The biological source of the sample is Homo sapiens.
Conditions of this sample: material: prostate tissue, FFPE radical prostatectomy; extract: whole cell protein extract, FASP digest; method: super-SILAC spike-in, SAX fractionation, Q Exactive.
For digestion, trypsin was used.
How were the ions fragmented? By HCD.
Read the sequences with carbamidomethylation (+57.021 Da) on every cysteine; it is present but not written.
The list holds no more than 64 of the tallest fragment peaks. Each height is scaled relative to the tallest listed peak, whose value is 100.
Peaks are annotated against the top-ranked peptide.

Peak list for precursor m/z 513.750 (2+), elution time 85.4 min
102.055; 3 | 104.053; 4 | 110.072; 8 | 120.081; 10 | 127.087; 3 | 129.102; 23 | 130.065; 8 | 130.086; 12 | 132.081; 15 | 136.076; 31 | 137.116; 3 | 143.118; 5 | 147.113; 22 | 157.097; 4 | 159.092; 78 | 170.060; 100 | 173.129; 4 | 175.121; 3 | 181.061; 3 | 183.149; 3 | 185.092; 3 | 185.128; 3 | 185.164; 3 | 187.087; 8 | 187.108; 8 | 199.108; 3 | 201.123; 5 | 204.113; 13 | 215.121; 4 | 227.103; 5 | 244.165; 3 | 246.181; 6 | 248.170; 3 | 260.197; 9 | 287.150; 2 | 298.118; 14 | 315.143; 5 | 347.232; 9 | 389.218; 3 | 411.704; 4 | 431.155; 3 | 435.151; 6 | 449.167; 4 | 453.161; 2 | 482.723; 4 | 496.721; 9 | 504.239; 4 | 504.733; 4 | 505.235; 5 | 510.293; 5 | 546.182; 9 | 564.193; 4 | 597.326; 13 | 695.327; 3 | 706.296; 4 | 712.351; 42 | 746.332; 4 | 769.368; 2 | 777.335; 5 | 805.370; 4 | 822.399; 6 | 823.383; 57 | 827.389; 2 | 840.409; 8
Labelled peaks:
* 147.113 = y1 +K
* 260.197 = y2 +I
* 347.232 = y3 +S
* 510.293 = y4 +Y
* 597.326 = y5 +S
* 712.351 = y6 +N[Deamidated]
* 840.409 = y7 +Q
* 315.143 = b2 +WQ
* 129.102 = y1-H2O
* 130.086 = y1-NH3
* 695.327 = y6-NH3
* 822.399 = y7-H2O
* 823.383 = y7-NH3
* 411.704 = y7-H2O++
* 298.118 = b2-NH3
* 287.150 = a2
* 505.235 = precursor-NH3++
* 173.129 = internal SI-CO
* 201.123 = internal SI
* 453.161 = internal N[Deamidated]SYS
* 136.076 = imm(Y)
* 159.092 = imm(W)
Putative peptide: WQN[Deamidated]SYSIK
Chance of being right: 99%
Alternatives: nothing close
Chemical formula: C47H67N11O15
Share of listed intensity explained: 54%
Measured neutral mass: 1025.485 Da